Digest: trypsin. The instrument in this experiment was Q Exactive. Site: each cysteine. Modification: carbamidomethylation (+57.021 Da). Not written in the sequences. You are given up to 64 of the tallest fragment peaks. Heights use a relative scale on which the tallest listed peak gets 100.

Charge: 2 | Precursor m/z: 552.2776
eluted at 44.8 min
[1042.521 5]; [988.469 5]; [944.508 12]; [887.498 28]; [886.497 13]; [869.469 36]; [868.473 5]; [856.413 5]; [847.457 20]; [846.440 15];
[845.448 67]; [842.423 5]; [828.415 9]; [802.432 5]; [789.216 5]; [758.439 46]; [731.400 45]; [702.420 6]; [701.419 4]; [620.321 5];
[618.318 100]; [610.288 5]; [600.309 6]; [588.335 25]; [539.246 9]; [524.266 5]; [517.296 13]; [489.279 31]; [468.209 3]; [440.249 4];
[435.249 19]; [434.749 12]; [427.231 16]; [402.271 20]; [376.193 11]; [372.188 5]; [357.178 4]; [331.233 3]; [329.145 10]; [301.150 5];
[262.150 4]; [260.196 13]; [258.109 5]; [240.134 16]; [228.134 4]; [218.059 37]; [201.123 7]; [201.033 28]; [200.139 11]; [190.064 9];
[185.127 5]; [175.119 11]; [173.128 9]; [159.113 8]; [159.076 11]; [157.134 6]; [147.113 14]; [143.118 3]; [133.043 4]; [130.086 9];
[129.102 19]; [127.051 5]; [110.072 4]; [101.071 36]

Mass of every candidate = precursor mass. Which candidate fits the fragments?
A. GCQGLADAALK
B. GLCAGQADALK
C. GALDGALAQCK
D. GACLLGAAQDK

A - GCQGLADAALK. Tally of matched b and y ions: 10 for A, 4 for B, 2 for C and 2 for D.

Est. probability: 0.99
Fragment assignments: 101.07 imm. Q, 129.10 y(1)-H2O, 130.09 y(1)-NH3, 133.04 imm. C(cam), 147.11 y(1), 190.06 a(2), 218.06 b(2), 258.11 internal ADA, 260.20 y(2), 329.15 internal ADAA, 331.23 y(3), 357.18 internal GLAD, 402.27 y(4), 434.75 y(9)-H2O(2+), 517.30 y(5), 588.34 y(6), 701.42 y(7), 758.44 y(8), 869.47 y(9)-NH3, 886.50 y(9)
Likely co-fragmented peptide: ASVNIEINSR (2+), giving 159.08 b(2), 175.12 y(1), 262.15 y(2), 372.19 b(4), 376.19 y(3), 489.28 y(4), 618.32 y(5), 731.40 y(6), 845.45 y(7), 944.51 y(8)